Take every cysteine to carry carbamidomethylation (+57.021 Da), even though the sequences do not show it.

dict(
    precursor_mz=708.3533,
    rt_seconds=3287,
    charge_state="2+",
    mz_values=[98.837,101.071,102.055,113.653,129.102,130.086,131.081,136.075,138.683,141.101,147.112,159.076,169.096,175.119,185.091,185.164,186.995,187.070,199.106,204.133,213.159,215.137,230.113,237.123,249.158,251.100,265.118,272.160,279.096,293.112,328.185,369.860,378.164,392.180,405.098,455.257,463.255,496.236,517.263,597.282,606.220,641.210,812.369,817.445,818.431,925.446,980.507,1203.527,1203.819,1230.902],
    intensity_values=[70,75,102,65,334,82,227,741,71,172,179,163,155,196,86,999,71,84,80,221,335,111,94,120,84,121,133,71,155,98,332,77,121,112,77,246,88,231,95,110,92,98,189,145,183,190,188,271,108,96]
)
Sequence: IVDYLSQTYEGK - confident, 99%
Mods: none
Chemical formula: C64H98N14O22
Bond coverage: 8 of 11
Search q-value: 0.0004
Source protein: Putative dihem cytochrome c (NITMOv2_3642, A0A0K2GGR8)
Taxon: Nitrospira moscoviensis
Observed mass: 1414.692 Da
Assigned peaks:
  101.071 Q immonium
  102.055 E immonium
  129.102 y1-H2O
  130.086 y1-NH3
  136.075 Y immonium
  147.112 y1
  159.076 internal EG-CO
  185.164 a2
  187.070 internal EG
  204.133 y2
  213.159 b2
  230.113 internal QT
  237.123 internal TY-CO
  251.100 internal DY-CO
  265.118 internal TY
  279.096 internal DY
  293.112 internal YE
  328.185 b3
  378.164 internal VDY
  392.180 internal DYL
  496.236 y4
  597.282 y5
  812.369 y7
  925.446 y8
  1203.527 y10

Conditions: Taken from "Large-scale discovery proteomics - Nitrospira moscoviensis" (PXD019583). The sample under study is from Nitrospira moscoviensis. Experimental condition: run type: fraction series; strain: M-1; genome: NZ_CP011801.1; material: cells; medium: NOB mineral salts medium with nitrite; setting: membrane bioreactor, steady state; extract: soluble protein fraction, high pH reversed-phase fractionated; fraction: high pH fraction 3. Cleaved with trypsin. Instrument of acquisition: Q Exactive.